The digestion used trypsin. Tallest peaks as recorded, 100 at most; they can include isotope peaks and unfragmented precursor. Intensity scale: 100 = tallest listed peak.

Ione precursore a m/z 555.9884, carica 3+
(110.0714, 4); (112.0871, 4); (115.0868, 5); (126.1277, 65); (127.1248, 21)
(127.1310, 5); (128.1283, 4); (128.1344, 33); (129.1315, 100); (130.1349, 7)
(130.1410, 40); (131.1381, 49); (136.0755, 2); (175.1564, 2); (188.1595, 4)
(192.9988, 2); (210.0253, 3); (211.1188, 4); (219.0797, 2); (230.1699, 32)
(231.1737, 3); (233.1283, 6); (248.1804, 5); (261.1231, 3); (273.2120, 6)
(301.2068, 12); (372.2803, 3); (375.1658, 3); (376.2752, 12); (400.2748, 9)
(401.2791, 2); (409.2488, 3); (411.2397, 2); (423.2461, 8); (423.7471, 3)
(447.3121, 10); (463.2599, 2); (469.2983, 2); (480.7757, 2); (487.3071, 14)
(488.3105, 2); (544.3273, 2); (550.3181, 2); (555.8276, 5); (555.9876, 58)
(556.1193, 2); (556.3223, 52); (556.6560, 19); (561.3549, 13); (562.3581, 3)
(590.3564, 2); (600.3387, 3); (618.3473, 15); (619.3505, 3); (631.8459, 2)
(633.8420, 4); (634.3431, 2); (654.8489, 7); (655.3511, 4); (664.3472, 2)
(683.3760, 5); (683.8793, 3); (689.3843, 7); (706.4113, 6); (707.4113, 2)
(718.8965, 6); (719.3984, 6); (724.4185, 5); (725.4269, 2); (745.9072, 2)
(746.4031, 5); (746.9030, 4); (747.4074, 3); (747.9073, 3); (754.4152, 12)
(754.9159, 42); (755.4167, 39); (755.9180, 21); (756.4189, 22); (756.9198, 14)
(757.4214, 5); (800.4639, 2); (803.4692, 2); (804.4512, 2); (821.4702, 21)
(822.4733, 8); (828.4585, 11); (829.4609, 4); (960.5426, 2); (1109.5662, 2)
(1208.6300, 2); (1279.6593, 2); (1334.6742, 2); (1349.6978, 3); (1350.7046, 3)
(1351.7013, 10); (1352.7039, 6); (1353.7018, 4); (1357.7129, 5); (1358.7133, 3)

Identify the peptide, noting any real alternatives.
(+229.16)-AVSMARPYNAK(+229.16) [confident, 99%]

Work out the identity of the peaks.
reporter 129.1315, reporter 126.1277, prec 3+ 555.9876, prec 3+ isotope 556.3223, reporter 131.1381, reporter 130.1410, reporter 128.1344, whole tag 230.1699, reporter 127.1248, y5 821.4702, prec 3+ 2nd isotope 556.6560, b4 618.3473, b3 487.3071, y3 561.3549, b1 301.2068, y1 376.2752, b6-NH3 828.4585, y2 447.3121, b2 400.2748, b6 2+ 423.2461, y5 isotope 822.4733, b5 689.3843, reporter 130.1349, a1 273.2120, int PY-CO 233.1283, y4-H2O 706.4113, y4 724.4185, y10 2+ 683.3760, reporter 127.1310, b6-NH3 isotope 829.4609, Imm-R-NH3 112.0871, reporter 128.1283, y9 2+ 633.8420, b4 isotope 619.3505, b4-H2O 600.3387, y10 2+ isotope 683.8793, y3 isotope 562.3581, a2 372.2803, whole tag isotope 231.1737, b6 2+ isotope 423.7471, int PY 261.1231, int PYN 375.1658, b7-NH3 2+ 463.2599, b3 isotope 488.3105, y6-NH3 2+ 480.7757, y5-NH3 804.4512, a4 590.3564, b3-H2O 469.2983, y3-NH3 544.3273, y4 isotope 725.4269, y9 2+ isotope 634.3431, y5 2+ 411.2397, Imm-Y 136.0755, y6-NH3 960.5426, b2 isotope 401.2791, int SM 219.0797, y4-H2O isotope 707.4113